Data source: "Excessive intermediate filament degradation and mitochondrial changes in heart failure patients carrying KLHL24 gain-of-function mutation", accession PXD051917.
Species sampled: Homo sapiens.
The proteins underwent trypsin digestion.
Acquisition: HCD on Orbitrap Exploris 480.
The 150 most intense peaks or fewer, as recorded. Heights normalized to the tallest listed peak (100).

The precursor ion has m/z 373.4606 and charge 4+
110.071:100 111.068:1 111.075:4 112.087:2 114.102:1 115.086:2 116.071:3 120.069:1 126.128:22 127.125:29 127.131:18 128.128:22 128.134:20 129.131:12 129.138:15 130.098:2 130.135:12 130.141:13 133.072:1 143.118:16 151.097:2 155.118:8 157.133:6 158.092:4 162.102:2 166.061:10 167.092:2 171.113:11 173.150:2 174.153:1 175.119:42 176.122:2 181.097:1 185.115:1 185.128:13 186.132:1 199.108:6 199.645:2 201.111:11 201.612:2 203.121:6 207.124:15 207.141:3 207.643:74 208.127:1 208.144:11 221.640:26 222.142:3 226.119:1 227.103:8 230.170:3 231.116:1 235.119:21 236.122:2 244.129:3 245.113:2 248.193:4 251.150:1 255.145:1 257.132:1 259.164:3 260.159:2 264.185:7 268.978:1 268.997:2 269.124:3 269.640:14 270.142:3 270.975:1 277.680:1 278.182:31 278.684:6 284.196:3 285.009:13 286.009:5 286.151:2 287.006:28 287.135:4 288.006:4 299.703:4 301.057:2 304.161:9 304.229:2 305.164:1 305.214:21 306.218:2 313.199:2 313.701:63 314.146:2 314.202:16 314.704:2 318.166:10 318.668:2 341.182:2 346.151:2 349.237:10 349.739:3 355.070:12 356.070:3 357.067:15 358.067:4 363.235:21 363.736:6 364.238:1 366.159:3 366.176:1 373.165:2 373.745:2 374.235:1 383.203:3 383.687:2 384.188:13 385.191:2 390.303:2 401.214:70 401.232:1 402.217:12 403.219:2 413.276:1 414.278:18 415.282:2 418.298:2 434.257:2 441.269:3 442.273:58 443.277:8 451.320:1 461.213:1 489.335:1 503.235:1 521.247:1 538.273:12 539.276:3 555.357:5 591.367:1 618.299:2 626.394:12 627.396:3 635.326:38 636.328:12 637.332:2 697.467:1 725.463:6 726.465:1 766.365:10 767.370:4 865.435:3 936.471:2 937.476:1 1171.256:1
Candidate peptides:
1) (+304.21)-HLAVMPHPER (99%)
Monoisotopic mass: 1489.8148 Da
Mass error: -1.0 ppm
Intensity explained: 77%
From protein: Phosphoribosylformylglycinamidine synthase (PFAS, O15067)
Protein positions: 1291-1300
Taxon: Homo sapiens
Peak labels:
175.119,y1
304.161,y2
401.214,y3
201.111,y3^2+
538.273,y4
269.640,y4^2+
635.326,y5
318.166,y5^2+
766.365,y6
383.687,y6^2+
865.435,y7
936.471,y8
442.273,b1
221.640,b1^2+
555.357,b2
278.182,b2^2+
626.394,b3
313.701,b3^2+
725.463,b4
363.235,b4^2+
158.092,y1-17
286.151,y2-18
287.135,y2-17
383.203,y3-18
384.188,y3-17
521.247,y4-17
618.299,y5-17
414.278,a1
697.467,a4
143.118,AV-28 internal
157.133,LA-28 internal
171.113,AV internal
185.128,LA internal
199.108,PE-28 internal
203.121,VM-28 internal
207.124,PH-28 internal
227.103,PE internal
231.116,VM internal
235.119,PH internal
284.196,LAV internal
366.159,MPH internal
461.213,PHPE internal
110.071,imm(H)
112.087,imm(R-17)
305.214,whole tag
126.128,reporter
127.125,reporter
127.131,reporter
128.128,reporter
128.134,reporter
129.131,reporter
129.138,reporter
130.135,reporter
130.141,reporter
111.075,imm(H) M+1
176.122,y1 M+1
186.132,LA internal M+1
201.612,y3^2+ M+1
208.127,PH-28 internal M+1
222.142,b1^2+ M+1
236.122,PH internal M+1
270.142,y4^2+ M+1
278.684,b2^2+ M+1
305.164,y2 M+1
306.218,whole tag M+1
314.202,b3^2+ M+1
314.704,b3^2+ M+2
318.668,y5^2+ M+1
363.736,b4^2+ M+1
364.238,b4^2+ M+2
385.191,y3-17 M+1
402.217,y3 M+1
403.219,y3 M+2
415.282,a1 M+1
443.277,b1 M+1
539.276,y4 M+1
627.396,b3 M+1
636.328,y5 M+1
637.332,y5 M+2
726.465,b4 M+1
767.370,y6 M+1
937.476,y8 M+1